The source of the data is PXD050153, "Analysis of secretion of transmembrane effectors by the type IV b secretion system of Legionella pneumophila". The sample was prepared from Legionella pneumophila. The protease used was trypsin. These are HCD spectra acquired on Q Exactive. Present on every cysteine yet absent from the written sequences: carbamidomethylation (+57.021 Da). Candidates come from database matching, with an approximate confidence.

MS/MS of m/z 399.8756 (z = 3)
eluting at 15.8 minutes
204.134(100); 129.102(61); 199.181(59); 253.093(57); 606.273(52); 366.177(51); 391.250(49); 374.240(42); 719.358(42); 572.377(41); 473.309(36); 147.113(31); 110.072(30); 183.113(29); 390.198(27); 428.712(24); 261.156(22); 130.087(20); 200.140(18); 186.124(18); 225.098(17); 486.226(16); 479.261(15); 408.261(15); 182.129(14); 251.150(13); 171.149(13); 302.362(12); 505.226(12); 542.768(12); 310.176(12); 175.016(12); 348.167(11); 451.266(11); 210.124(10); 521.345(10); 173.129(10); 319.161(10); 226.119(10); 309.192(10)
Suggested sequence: LIDHITDADGK (high, 99%)
Calculated mass: 1196.6037 Da; Matched intensity: 64%; Backbone bonds with an ion: 10 of 10; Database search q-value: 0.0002; Measured neutral mass: 1196.605 Da; Termini: one end was not made by the enzyme; Order taken from the database: none
Assignments: 110.07 is immonium H | 129.10 is y1-H2O+ | 130.09 is y1-NH3+ | 147.11 is y1+ | 186.12 is y2-H2O+ | 199.18 is a2+ | 204.13 is y2+ | 225.10 is internal-DH-CO | 251.15 is internal-HI | 253.09 is internal-DH | 319.16 is y3+ | 366.18 is internal-IDH | 390.20 is y4+ | 428.71 is y8++ | 451.27 is a4+ | 479.26 is b4+ | 486.23 is y9++ | 505.23 is y5+ | 542.77 is y10++ | 606.27 is y6+ | 719.36 is y7+